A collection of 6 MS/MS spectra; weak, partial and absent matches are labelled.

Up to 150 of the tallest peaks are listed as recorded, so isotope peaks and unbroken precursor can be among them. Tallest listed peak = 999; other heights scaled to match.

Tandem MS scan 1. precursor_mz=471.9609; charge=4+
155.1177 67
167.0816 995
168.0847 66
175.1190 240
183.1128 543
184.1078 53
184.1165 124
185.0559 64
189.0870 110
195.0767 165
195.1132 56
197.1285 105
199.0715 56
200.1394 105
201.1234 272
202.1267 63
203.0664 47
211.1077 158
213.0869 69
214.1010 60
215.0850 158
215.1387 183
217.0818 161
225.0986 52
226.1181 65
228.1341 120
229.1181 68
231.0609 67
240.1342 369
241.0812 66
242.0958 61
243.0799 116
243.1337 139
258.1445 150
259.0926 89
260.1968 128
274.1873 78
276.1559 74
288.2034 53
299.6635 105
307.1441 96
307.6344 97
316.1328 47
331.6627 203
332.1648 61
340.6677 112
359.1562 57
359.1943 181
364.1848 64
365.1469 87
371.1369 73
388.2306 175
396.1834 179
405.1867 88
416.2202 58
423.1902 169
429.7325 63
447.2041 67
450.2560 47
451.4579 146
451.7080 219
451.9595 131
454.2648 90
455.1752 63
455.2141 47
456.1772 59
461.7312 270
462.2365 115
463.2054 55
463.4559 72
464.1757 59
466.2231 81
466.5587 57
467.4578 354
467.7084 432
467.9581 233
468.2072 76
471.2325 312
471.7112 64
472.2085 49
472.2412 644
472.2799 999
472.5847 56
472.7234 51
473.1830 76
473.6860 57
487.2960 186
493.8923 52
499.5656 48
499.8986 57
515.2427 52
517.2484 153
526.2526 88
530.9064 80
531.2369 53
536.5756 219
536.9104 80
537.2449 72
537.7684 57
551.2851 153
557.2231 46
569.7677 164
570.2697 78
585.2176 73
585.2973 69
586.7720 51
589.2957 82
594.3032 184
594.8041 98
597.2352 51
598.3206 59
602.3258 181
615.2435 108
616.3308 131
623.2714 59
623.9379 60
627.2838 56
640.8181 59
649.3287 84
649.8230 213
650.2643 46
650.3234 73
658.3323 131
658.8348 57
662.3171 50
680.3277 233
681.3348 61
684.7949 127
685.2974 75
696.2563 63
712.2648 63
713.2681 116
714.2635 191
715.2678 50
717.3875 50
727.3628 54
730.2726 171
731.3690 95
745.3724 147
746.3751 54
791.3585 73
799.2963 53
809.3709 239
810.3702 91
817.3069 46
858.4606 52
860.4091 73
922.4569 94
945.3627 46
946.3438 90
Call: QMEKDN(+0.98)SELEEKM(+15.99)EK (almost certain)
Molecular formula: C75H125N19O33S2 | Calculated monoisotopic mass: 1883.8129 Da | Precursor mass error: +0.9 ppm | Backbone bonds with an ion: 11 of 14 | Measured neutral mass: 1883.814 Da
Matched peaks: {"242.0958": "b(2)-H2O", "243.0799": "b(2)-NH3", "258.1445": "y(2)-H2O", "276.1559": "y(2)", "307.6344": "b(5)-H2O^2+", "331.6627": "y(5)-H2O^2+", "332.1648": "y(5)-H2O^2+ iso1", "340.6677": "y(5)^2+", "359.1562": "KDN(+0.98) internal", "359.1943": "y(3)-CH4SO", "365.1469": "b(6)-H2O^2+", "371.1369": "b(3)-H2O", "396.1834": "y(6)-H2O^2+", "405.1867": "y(6)^2+", "423.1902": "y(3)", "429.7325": "y(7)-CH4SO^2+", "461.7312": "y(7)^2+", "462.2365": "y(7)^2+ iso1", "467.4578": "precursor-H2O^4+", "467.7084": "precursor-NH3^4+", "467.9581": "precursor-NH3^4+ iso1", "468.2072": "precursor-NH3^4+ iso2", "499.5656": "y(12)^3+", "499.8986": "y(12)^3+ iso1", "517.2484": "b(4)", "526.2526": "y(8)^2+", "537.7684": "y(9)-CH4SO^2+", "551.2851": "y(4)", "569.7677": "y(9)^2+", "570.2697": "y(9)^2+ iso1", "615.2435": "b(5)-NH3", "616.3308": "y(5)-CH4SO", "627.2838": "y(10)^2+", "662.3171": "y(5)-H2O", "680.3277": "y(5)", "681.3348": "y(5) iso1", "684.7949": "y(11)^2+", "685.2974": "y(11)^2+ iso1", "730.2726": "b(6)-NH3", "745.3724": "y(6)-CH4SO", "746.3751": "y(6)-CH4SO iso1", "791.3585": "y(6)-H2O", "809.3709": "y(6)", "810.3702": "y(6) iso1", "817.3069": "b(7)-NH3", "858.4606": "y(7)-CH4SO", "922.4569": "y(7)", "945.3627": "b(8)-H2O", "946.3438": "b(8)-NH3"}

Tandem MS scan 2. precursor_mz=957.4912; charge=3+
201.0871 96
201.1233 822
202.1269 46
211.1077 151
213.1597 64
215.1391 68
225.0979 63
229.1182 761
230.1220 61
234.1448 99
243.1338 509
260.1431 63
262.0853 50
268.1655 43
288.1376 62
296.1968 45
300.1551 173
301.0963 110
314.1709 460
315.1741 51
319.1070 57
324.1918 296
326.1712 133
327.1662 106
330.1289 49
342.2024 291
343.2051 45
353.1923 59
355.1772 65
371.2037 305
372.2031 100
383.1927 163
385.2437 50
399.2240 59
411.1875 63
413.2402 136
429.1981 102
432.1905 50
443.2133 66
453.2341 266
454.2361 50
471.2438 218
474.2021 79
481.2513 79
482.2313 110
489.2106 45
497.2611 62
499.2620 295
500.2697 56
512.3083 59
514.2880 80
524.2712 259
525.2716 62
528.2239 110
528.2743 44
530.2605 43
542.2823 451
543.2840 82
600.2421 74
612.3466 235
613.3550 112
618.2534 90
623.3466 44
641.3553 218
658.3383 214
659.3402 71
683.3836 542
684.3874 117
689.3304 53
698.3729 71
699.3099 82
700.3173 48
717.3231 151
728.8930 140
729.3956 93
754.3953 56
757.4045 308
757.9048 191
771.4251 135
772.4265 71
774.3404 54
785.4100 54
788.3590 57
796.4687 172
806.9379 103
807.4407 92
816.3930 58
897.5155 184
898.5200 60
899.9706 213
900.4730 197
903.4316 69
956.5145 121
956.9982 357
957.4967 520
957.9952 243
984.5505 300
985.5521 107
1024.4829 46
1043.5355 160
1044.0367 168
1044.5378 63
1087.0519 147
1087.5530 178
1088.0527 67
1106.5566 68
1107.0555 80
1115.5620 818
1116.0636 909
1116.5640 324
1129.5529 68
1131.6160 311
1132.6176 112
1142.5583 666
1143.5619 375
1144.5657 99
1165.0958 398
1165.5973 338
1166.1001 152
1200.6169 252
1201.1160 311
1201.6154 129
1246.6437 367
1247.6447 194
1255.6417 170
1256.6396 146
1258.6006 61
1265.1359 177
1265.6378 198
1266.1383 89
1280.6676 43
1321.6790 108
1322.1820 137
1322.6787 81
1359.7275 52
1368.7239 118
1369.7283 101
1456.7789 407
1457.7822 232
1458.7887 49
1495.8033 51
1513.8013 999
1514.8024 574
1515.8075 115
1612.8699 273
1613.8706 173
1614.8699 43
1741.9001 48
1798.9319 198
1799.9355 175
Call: EVLEAVGSC(+71.04)LGEVGPIDFSTIAIQHSK (more likely than not)
Measured neutral mass: 2869.452 Da
Matched peaks: {"201.0871": "EA internal", "201.1233": "a(2)", "202.1269": "a(2) iso1", "211.1077": "b(2)-H2O", "213.1597": "VL internal", "215.1391": "TI internal", "225.0979": "HS internal", "229.1182": "b(2)", "230.1220": "b(2) iso1", "234.1448": "y(2)", "243.1338": "LE internal", "260.1431": "C(+71.04)L-CO internal", "262.0853": "SC(+71.04) internal", "268.1655": "GPI internal", "288.1376": "C(+71.04)L internal", "300.1551": "EAV internal", "301.0963": "GSC(+71.04)-H2O internal", "314.1709": "LEA internal", "315.1741": "LEA internal iso1", "319.1070": "GSC(+71.04) internal", "324.1918": "b(3)-H2O", "326.1712": "PID internal", "342.2024": "b(3)", "343.2051": "b(3) iso1", "353.1923": "y(3)-H2O", "371.2037": "y(3)", "372.2031": "y(3) iso1", "383.1927": "EVGP internal", "399.2240": "LGEV internal", "413.2402": "VLEA internal", "432.1905": "GSC(+71.04)L internal", "453.2341": "b(4)-H2O", "454.2361": "b(4)-H2O iso1", "471.2438": "b(4)", "474.2021": "C(+71.04)LGE internal", "481.2513": "y(4)-H2O", "482.2313": "y(4)-NH3", "499.2620": "y(4)", "500.2697": "y(4) iso1", "514.2880": "a(5)", "524.2712": "b(5)-H2O", "525.2716": "b(5)-H2O iso1", "542.2823": "b(5)", "543.2840": "b(5) iso1", "612.3466": "y(5)", "613.3550": "a(6)", "641.3553": "b(6)", "683.3836": "y(6)", "684.3874": "y(6) iso1", "698.3729": "b(7)", "728.8930": "y(13)^2+", "729.3956": "y(13)^2+ iso1", "757.4045": "y(14)^2+", "757.9048": "y(14)^2+ iso1", "785.4100": "b(8)", "796.4687": "y(7)", "806.9379": "y(15)^2+", "807.4407": "y(15)^2+ iso1", "897.5155": "y(8)", "898.5200": "y(8) iso1", "899.9706": "y(17)^2+", "900.4730": "y(17)^2+ iso1", "957.4967": "precursor^3+", "984.5505": "y(9)", "985.5521": "y(9) iso1", "1043.5355": "y(19)^2+", "1044.0367": "y(19)^2+ iso1", "1044.5378": "y(19)^2+ iso2", "1087.0519": "y(20)^2+", "1087.5530": "y(20)^2+ iso1", "1088.0527": "y(20)^2+ iso2", "1106.5566": "y(21)-H2O^2+", "1107.0555": "y(21)-H2O^2+ iso1", "1115.5620": "y(21)^2+", "1116.0636": "y(21)^2+ iso1", "1116.5640": "y(21)^2+ iso2", "1129.5529": "b(11)", "1131.6160": "y(10)", "1132.6176": "y(10) iso1", "1165.0958": "y(22)^2+", "1165.5973": "y(22)^2+ iso1", "1166.1001": "y(22)^2+ iso2", "1200.6169": "y(23)^2+", "1201.1160": "y(23)^2+ iso1", "1201.6154": "y(23)^2+ iso2", "1246.6437": "y(11)", "1247.6447": "y(11) iso1", "1258.6006": "b(12)", "1265.1359": "y(24)^2+", "1265.6378": "y(24)^2+ iso1", "1266.1383": "y(24)^2+ iso2", "1321.6790": "y(25)^2+", "1322.1820": "y(25)^2+ iso1", "1322.6787": "y(25)^2+ iso2", "1359.7275": "y(12)", "1456.7789": "y(13)", "1457.7822": "y(13) iso1", "1458.7887": "y(13) iso2", "1495.8033": "y(14)-H2O", "1513.8013": "y(14)", "1514.8024": "y(14) iso1", "1515.8075": "y(14) iso2", "1612.8699": "y(15)", "1613.8706": "y(15) iso1", "1614.8699": "y(15) iso2", "1741.9001": "y(16)", "1798.9319": "y(17)", "1799.9355": "y(17) iso1"}

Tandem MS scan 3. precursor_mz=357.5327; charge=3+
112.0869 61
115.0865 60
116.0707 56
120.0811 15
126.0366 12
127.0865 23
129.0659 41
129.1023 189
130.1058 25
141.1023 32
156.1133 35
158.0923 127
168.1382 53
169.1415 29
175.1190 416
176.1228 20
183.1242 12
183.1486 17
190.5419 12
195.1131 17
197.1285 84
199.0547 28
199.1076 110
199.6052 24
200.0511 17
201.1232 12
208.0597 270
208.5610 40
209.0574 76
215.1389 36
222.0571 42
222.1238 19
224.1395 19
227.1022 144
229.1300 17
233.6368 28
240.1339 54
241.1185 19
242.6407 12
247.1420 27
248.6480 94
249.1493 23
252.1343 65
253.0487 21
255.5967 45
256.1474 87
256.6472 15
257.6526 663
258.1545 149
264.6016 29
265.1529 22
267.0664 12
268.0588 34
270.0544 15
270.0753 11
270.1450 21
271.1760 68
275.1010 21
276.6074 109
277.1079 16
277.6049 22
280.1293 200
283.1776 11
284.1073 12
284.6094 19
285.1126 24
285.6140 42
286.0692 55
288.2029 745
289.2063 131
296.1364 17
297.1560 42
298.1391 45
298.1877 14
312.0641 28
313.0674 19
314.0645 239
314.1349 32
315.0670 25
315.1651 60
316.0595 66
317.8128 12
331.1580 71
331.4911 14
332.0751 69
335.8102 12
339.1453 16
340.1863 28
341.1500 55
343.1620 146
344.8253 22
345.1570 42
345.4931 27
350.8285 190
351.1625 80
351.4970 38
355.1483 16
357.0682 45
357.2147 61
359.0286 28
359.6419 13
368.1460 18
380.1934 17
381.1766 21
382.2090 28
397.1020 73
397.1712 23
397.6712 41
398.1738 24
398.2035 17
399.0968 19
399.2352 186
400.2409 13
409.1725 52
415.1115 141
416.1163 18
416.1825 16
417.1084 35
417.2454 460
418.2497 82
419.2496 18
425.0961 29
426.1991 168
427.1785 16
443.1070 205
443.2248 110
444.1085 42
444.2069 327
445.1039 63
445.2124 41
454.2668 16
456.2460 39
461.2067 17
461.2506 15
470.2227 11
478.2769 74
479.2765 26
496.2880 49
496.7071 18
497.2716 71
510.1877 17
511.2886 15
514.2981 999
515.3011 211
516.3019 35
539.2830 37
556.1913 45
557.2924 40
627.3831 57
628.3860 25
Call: EK(+57.02)EIPELR (less likely) / (+57.02)-EKEIPELR (less likely)
Measured neutral mass: 1069.576 Da
Matched peaks under the best match: {"112.0869": "imm. R-NH3", "158.0923": "y(1)-NH3", "175.1190": "y(1)", "176.1228": "y(1) iso1", "199.1076": "PE-CO internal", "227.1022": "PE internal", "248.6480": "y(4)-H2O^2+", "249.1493": "y(4)-H2O^2+ iso1", "257.6526": "y(4)^2+", "258.1545": "y(4)^2+ iso1", "270.1450": "b(4)-H2O^2+", "271.1760": "y(2)-NH3", "288.2029": "y(2)", "289.2063": "y(2) iso1", "297.1560": "b(2)-H2O", "298.1391": "b(2)-NH3", "315.1651": "b(2)", "340.1863": "EIP internal", "399.2352": "y(3)-H2O", "400.2409": "y(3)-H2O iso1", "417.2454": "y(3)", "418.2497": "y(3) iso1", "419.2496": "y(3) iso2", "426.1991": "b(3)-H2O", "427.1785": "b(3)-NH3", "444.2069": "b(3)", "445.2124": "b(3) iso1", "496.2880": "y(4)-H2O", "497.2716": "y(4)-NH3", "514.2981": "y(4)", "515.3011": "y(4) iso1", "516.3019": "y(4) iso2", "539.2830": "b(4)-H2O", "557.2924": "b(4)", "627.3831": "y(5)", "628.3860": "y(5) iso1"}

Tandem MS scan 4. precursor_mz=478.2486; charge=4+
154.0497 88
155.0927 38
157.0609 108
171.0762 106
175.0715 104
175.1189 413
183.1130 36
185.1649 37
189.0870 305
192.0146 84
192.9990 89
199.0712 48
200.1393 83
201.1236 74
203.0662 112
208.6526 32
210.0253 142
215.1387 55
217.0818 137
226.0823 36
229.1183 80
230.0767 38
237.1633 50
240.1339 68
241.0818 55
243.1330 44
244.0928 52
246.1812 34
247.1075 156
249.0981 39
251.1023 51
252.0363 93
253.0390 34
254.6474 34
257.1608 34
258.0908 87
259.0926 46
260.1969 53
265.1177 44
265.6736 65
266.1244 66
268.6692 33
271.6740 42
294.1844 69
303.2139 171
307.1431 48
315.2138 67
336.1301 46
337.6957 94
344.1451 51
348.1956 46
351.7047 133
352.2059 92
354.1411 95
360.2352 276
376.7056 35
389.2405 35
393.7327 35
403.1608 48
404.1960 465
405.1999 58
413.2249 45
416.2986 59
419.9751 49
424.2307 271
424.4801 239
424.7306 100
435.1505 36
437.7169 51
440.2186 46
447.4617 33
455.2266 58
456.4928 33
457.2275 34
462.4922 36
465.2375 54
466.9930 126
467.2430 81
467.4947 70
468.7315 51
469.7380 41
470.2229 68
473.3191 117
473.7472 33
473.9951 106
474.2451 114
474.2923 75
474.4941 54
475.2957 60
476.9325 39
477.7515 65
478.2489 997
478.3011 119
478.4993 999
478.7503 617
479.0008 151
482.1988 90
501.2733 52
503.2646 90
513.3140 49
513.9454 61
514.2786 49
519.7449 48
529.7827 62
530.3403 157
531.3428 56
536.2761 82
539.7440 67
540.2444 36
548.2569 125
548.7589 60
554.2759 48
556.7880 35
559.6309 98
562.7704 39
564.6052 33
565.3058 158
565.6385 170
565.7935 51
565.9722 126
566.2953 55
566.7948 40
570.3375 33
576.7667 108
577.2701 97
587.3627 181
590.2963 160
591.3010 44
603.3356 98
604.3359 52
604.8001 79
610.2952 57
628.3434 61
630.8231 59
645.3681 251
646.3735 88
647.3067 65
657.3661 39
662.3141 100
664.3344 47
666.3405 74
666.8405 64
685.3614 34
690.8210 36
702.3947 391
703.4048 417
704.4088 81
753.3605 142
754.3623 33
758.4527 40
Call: SEHQK(+57.02)LEENIDNIKR (about even) / SEHQKLE(+57.02)ENIDNIKR (less likely)
Measured neutral mass: 1908.965 Da
Matched peaks under the best match: {"175.1189": "y(1)", "189.0870": "a(2)", "199.0712": "b(2)-H2O", "200.1393": "y(3)-NH3^2+", "208.6526": "y(3)^2+", "217.0818": "b(2)", "257.1608": "y(4)-NH3^2+", "265.6736": "y(4)^2+", "303.2139": "y(2)", "336.1301": "b(3)-H2O", "354.1411": "b(3)", "416.2986": "y(3)", "424.2307": "y(13)^4+", "424.4801": "y(13)^4+ iso1", "424.7306": "y(13)^4+ iso2", "455.2266": "b(7)^2+", "456.4928": "y(14)^4+", "473.7472": "precursor-H2O^4+", "473.9951": "precursor-NH3^4+", "474.2451": "precursor-NH3^4+ iso1", "474.4941": "precursor-NH3^4+ iso2", "478.2489": "precursor^4+", "478.4993": "precursor^4+ iso1", "478.7503": "precursor^4+ iso2", "479.0008": "precursor^4+ iso3", "482.1988": "b(4)", "501.2733": "y(8)^2+", "513.3140": "y(4)-NH3", "519.7449": "b(8)^2+", "530.3403": "y(4)", "531.3428": "y(4) iso1", "556.7880": "y(9)-H2O^2+", "565.3058": "y(13)^3+", "565.6385": "y(13)^3+ iso1", "565.7935": "y(9)^2+", "565.9722": "y(13)^3+ iso2", "566.2953": "y(9)^2+ iso1", "566.7948": "y(9)^2+ iso2", "576.7667": "b(9)^2+", "577.2701": "b(9)^2+ iso1", "628.3434": "y(5)-NH3", "645.3681": "y(5)", "646.3735": "y(5) iso1", "690.8210": "b(11)^2+", "758.4527": "y(6)"}

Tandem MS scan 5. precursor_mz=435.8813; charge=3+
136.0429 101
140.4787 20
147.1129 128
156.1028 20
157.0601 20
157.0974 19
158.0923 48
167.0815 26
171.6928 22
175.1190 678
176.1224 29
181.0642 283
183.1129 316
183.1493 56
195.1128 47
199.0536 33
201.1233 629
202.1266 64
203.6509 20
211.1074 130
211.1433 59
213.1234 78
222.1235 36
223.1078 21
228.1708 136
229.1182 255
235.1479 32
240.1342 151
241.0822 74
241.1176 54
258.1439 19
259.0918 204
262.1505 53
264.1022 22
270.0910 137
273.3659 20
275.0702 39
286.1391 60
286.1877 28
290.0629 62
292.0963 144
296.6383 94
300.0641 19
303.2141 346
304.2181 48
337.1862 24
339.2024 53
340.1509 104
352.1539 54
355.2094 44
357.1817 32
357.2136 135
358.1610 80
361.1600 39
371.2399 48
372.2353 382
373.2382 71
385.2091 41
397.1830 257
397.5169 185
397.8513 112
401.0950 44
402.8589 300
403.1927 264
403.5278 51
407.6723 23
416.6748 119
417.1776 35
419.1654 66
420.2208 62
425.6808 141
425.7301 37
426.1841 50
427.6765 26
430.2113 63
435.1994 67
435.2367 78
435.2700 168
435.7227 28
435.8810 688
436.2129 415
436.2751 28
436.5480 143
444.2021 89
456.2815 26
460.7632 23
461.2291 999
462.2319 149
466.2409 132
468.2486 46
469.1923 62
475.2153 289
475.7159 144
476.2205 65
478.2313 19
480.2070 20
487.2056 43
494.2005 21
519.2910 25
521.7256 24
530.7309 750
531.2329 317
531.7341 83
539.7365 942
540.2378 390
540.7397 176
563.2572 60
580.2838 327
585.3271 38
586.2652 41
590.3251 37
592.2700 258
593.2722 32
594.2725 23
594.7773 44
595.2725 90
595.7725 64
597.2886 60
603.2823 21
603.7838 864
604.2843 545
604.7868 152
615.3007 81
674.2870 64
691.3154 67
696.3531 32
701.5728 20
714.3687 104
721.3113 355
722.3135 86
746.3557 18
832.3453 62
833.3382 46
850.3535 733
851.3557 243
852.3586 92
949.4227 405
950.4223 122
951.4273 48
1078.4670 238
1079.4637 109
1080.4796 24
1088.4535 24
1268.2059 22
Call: unknown
Measured neutral mass: 1304.622 Da

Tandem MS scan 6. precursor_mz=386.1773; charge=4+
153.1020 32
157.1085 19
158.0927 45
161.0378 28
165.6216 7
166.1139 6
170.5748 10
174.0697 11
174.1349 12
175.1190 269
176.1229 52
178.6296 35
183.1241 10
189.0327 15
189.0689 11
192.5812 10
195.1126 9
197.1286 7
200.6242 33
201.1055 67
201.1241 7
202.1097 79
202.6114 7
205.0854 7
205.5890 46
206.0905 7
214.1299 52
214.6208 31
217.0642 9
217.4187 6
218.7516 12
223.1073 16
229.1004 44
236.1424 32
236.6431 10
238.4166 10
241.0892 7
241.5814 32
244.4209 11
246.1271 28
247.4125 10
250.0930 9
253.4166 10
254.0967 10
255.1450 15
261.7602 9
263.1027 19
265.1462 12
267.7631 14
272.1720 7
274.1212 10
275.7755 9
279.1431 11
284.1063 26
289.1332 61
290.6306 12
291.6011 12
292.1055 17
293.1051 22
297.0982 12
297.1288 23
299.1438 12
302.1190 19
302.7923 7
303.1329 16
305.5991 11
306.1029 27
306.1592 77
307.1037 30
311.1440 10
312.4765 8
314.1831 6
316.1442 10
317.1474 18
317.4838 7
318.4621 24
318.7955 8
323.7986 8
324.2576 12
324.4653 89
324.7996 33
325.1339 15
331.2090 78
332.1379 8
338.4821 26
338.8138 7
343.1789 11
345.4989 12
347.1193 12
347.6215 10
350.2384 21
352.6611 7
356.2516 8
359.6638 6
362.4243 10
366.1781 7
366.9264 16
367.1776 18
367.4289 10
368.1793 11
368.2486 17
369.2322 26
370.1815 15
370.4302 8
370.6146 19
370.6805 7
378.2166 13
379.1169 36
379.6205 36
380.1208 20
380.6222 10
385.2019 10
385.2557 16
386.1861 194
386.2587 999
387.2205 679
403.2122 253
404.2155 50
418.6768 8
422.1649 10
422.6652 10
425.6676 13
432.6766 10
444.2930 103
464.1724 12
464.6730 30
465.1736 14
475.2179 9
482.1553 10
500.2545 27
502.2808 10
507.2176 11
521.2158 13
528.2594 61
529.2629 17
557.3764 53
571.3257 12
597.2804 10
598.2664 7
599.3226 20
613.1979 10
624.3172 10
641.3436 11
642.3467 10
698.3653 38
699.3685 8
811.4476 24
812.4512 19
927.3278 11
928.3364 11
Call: RRDEM(+15.99)LGLVPMR + an iron(III) ion in place of three protons (+52.911 Da) (site open) (highly likely)
Measured neutral mass: 1540.680 Da
Matched peaks: {"157.1085": "b(2)^2+", "158.0927": "y(1)-NH3", "175.1190": "y(1)", "176.1229": "y(1) iso1", "202.1097": "y(3)^2+", "202.6114": "y(3)^2+ iso1", "214.6208": "b(3)^2+", "289.1332": "y(2)-NH3", "305.5991": "b(4)^2+", "306.1592": "y(2)", "379.1169": "b(5)^2+", "379.6205": "b(5)^2+ iso1", "380.1208": "b(5)^2+ iso2", "380.6222": "b(5)^2+ iso3", "385.2019": "y(3)-H2O", "403.2122": "y(3)", "404.2155": "y(3) iso1", "464.1724": "b(7)^2+", "502.2808": "y(4)", "927.3278": "b(7)", "928.3364": "b(7) iso1"}

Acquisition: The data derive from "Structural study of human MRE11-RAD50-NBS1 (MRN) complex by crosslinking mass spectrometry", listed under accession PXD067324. The sample originates from Homo sapiens. Protein cleavage by trypsin. The experiment used Orbitrap Exploris 480 as its mass spectrometer. The peak lists were processed by MaxQuant, which moves fragments of known charge to their 1+ m/z.